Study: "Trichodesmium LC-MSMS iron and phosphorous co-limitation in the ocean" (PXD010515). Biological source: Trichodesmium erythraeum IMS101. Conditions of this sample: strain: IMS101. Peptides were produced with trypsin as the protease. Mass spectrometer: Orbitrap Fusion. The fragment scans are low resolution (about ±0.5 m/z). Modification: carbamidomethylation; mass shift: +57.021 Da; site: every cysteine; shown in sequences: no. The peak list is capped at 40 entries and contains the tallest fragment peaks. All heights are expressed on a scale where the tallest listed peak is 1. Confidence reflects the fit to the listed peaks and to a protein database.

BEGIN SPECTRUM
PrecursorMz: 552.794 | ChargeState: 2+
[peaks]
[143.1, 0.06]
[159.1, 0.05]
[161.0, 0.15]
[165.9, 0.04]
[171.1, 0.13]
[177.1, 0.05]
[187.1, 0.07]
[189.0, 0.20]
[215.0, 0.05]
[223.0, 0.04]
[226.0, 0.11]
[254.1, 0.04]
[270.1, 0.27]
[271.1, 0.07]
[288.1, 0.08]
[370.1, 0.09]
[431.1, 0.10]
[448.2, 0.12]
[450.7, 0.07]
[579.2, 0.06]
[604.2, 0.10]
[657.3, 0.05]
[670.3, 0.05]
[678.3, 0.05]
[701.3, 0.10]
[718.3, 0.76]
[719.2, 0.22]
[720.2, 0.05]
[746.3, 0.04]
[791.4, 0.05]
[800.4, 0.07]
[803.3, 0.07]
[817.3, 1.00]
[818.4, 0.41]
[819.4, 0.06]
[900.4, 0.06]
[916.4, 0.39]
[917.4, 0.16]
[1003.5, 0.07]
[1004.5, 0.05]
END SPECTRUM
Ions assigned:
165.9 → y1+
223.0 → y2+
448.2 → y4+
604.2 → y5+
718.3 → y6+
817.3 → y7+
916.4 → y8+
1003.5 → y9+
189.0 → b2+
288.1 → b3+
657.3 → b6+
431.1 → y4-NH3+
701.3 → y6-NH3+
800.4 → y7-NH3+
171.1 → b2-H2O+
270.1 → b3-H2O+
370.1 → b4-NH3+
161.0 → a2+
719.2 → y6+ iso1
818.4 → y7+ iso1
917.4 → y8+ iso1
1004.5 → y9+ iso1
Proposed peptide: TSVVNRPQGF
Reliability: 99%
PTMs: none
Intensity explained: 81%
Bond coverage: 8 of 9
Protein match: Chromophore lyase CpcS/CpeS 1 (cpcS1, Q10ZK3)
Species: Trichodesmium erythraeum
Precursor neutral mass: 1103.573 Da
Order not shown by the fragments: P7-Q8